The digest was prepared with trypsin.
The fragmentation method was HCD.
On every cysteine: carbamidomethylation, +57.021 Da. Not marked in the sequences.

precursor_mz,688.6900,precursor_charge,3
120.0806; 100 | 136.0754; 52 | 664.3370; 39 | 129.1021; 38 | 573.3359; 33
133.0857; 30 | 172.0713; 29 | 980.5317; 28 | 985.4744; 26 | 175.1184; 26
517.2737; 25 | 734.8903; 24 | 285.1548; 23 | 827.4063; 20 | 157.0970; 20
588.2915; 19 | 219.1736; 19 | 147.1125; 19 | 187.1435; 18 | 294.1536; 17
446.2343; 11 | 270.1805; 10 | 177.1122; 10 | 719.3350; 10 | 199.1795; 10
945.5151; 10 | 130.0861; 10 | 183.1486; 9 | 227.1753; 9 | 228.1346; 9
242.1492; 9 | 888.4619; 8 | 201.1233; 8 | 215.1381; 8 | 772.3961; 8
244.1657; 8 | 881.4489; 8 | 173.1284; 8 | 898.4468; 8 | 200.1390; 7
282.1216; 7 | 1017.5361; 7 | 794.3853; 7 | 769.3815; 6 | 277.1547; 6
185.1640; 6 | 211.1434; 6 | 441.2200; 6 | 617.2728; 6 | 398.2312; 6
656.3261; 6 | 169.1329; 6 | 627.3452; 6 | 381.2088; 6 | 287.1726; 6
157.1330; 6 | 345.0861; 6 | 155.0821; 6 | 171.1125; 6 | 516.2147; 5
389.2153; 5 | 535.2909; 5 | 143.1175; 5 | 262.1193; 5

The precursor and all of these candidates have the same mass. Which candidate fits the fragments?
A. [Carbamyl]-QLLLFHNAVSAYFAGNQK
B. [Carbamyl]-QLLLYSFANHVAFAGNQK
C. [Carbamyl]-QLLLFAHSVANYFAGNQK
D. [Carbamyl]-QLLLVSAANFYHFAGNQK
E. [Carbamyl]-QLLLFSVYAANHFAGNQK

A; [Carbamyl]-QLLLFHNAVSAYFAGNQK.

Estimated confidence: 99%
Ion assignments: 120.0806: immonium F, 136.0754: immonium Y, 664.3370: y6, 129.1021: y1-H2O, 172.0713: b1, 980.5317: b8, 985.4744: y9, 517.2737: y5, 285.1548: b2, 827.4063: y7, 147.1125: y1, 446.2343: y4, 199.1795: int. LL-CO, 130.0861: y1-NH3, 227.1753: int. LL, 881.4489: y16-H2O^2, 898.4468: y8, 398.2312: b6^2, 381.2088: b3-NH3, 171.1125: int. AV, 389.2153: y3, 143.1175: int. AV-CO